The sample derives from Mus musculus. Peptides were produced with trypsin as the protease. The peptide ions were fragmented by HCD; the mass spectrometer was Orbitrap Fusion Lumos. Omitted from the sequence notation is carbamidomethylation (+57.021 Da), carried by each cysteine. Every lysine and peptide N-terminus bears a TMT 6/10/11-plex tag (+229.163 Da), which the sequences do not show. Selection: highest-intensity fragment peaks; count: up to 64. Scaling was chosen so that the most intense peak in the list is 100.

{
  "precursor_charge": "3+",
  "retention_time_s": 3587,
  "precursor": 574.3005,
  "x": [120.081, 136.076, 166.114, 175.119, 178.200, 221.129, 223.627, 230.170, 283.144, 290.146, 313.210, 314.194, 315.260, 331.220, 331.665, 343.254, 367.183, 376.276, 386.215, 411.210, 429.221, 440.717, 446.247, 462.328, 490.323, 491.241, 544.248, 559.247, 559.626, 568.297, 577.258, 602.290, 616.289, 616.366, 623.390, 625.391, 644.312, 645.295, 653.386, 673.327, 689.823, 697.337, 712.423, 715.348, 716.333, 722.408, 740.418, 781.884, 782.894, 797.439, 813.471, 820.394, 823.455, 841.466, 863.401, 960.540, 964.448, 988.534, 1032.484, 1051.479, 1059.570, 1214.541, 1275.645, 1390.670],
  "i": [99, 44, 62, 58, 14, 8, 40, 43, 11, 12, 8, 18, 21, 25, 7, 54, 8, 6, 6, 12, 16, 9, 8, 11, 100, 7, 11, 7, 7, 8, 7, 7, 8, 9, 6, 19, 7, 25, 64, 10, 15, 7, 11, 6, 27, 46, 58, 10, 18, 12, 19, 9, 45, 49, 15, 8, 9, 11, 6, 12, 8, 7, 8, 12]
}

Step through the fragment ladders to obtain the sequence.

The precursor has m/z 574.3005 and charge 3+, which gives a neutral mass of 1719.880 Da.

Beginning at water plus a proton (19.018), read the y ions from the C-terminus:
y1 175.119: +156.101 = R
y2 331.220: +156.101 = R
y3 446.247: +115.027 = D
Taking the last y ion from MH+ leaves 1274.64 = residues left unassigned

b ladder (N-terminus first), start = proton (1.007):
b1 343.254: +342.247 = L/I with the terminal +229.16
b2 490.323: +147.069 = F
b3 653.386: +163.063 = Y
b4 740.418: +87.032 = S
b5 841.466: +101.048 = T
b6 988.534: +147.068 = F
b7 1059.570: +71.036 = A
b9 1275.645: +216.075 = a gap that could be D + T, or E + S
b10 1390.670: +115.025 = D
Remaining mass between the last b ion and MH+ - H2O: 312.21 = perhaps R + R

Together the steps give LFYSTFA[216.075 Da]DRR, with each open stretch written as its mass. I and L are not distinguished.

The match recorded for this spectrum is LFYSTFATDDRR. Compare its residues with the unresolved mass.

216.075 = TD (calculated 216.075)
Its calculated mass is 1719.878 Da, and the precursor gives 1719.880.

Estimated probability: 99%
Fragment ions: [(490.32, "b(2)"), (120.08, "Imm-F"), (653.39, "b(3)"), (166.11, "y(2)++"), (740.42, "b(4)"), (175.12, "y(1)"), (343.25, "b(1)"), (841.47, "b(5)"), (722.41, "b(4)-H2O"), (823.46, "b(5)-H2O"), (136.08, "Imm-Y"), (230.17, "cleaved tag"), (223.63, "y(3)++"), (716.33, "y(6)-NH3"), (331.22, "y(2)"), (645.30, "y(5)-NH3"), (315.26, "a(1)"), (813.47, "a(5)"), (625.39, "a(3)"), (314.19, "y(2)-NH3"), (429.22, "y(3)-NH3"), (863.40, "y(7)-NH3"), (689.82, "y(11)++"), (1051.48, "y(9)-NH3"), (1390.67, "b(10)"), (544.25, "y(4)-NH3"), (712.42, "a(4)"), (988.53, "b(6)"), (462.33, "a(2)"), (440.72, "y(7)++"), (964.45, "y(8)-NH3"), (446.25, "y(3)"), (367.18, "y(6)++"), (960.54, "a(6)"), (1275.65, "b(9)"), (313.21, "y(2)-H2O"), (1059.57, "b(7)"), (568.30, "precursor-H2O+++"), (616.29, "y(10)++"), (1214.54, "y(10)-NH3"), (491.24, "y(8)++"), (644.31, "y(5)-H2O"), (331.67, "y(5)++"), (715.35, "y(6)-H2O")]